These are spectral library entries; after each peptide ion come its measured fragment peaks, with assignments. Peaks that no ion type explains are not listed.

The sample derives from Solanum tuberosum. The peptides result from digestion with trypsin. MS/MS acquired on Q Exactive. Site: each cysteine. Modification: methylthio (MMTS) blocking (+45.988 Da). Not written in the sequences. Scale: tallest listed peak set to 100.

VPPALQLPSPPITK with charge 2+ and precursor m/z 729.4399
197.13 (69) <b2>
365.22 (14) <b4>
379.23 (27) <int. PPAL>
458.30 (13) <y4>
507.29 (21) <int. PPALQ>
555.35 (100) <y5>
620.38 (28) <int. PPALQL>
679.91 (59) <y13++>
739.43 (79) <y7>
852.52 (21) <y8>
1261.75 (63) <y12>
Est. probability: 99%

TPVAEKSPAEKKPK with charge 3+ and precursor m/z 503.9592
102.06 (8) <imm E>
129.10 (100) <y1-H2O>
147.11 (14) <y1>
171.11 (36) <a2>
199.11 (20) <b2>
244.16 (34) <y2>
268.16 (6) <int. PVA>
372.26 (8) <y3>
397.21 (5) <b8-NH3++>
399.25 (10) <y7++>
426.24 (9) <int. PAEK>
470.28 (30) <y13+++>
500.35 (7) <y4>
506.81 (5) <y9++>
554.33 (12) <int. PAEKK>
571.33 (5) <y10++>
597.85 (8) <y11-H2O++>
606.85 (32) <y11++>
629.40 (7) <y5>
647.38 (6) <y12-H2O++>
656.38 (22) <y12++>
700.43 (6) <y6>
704.91 (6) <y13++>
797.49 (23) <y7>
884.52 (15) <y8>
Est. probability: 99%

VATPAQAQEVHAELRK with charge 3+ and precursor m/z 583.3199
110.07 (25) <imm H>
141.10 (26) <int. PA-CO>
143.12 (50) <a2>
153.10 (9) <b2-H2O>
169.10 (21) <int. PA>
171.11 (100) <b2>
200.10 (22) <int. AQ>
272.16 (21) <b3>
297.16 (35) <int. PAQ>
303.21 (5) <y2>
311.14 (6) <int. AQE-H2O>
329.15 (6) <int. AQE>
338.15 (12) <int. HAE>
368.19 (11) <int. PAQA>
377.22 (9) <y6++>
416.30 (23) <y3>
426.76 (5) <y7++>
451.23 (6) <int. HAEL>
492.93 (16) <y13+++>
496.25 (5) <int. PAQAQ>
545.34 (15) <y4>
590.82 (16) <y10++>
616.38 (39) <y5>
645.85 (5) <y11-H2O++>
646.34 (19) <y11-NH3++>
654.85 (14) <y11++>
690.37 (23) <y12++>
730.39 (5) <y13-NH3++>
738.90 (33) <y13++>
753.44 (51) <y6>
789.42 (5) <y14++>
852.50 (24) <y7>
981.54 (25) <y8>
1109.61 (22) <y9>
1180.64 (27) <y10>
1308.70 (5) <y11>
1379.74 (5) <y12>
Est. probability: 99%

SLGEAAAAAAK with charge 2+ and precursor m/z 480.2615
102.06 (2) <imm E>
129.10 (8) <y1-H2O>
130.09 (4) <y1-NH3>
147.11 (7) <y1>
171.11 (2) <int. LG>
173.13 (100) <a2>
201.12 (18) <b2>
214.12 (6) <int. AAA>
218.15 (6) <y2>
285.15 (7) <int. AAAA>
289.19 (8) <y3>
329.15 (4) <int. GEAA>
360.22 (7) <y4>
369.18 (1) <b4-H2O>
431.26 (6) <y5>
440.21 (1) <b5-H2O>
502.30 (7) <y6>
573.34 (12) <y7>
702.38 (3) <y8>
759.40 (28) <y9>
Est. probability: 99%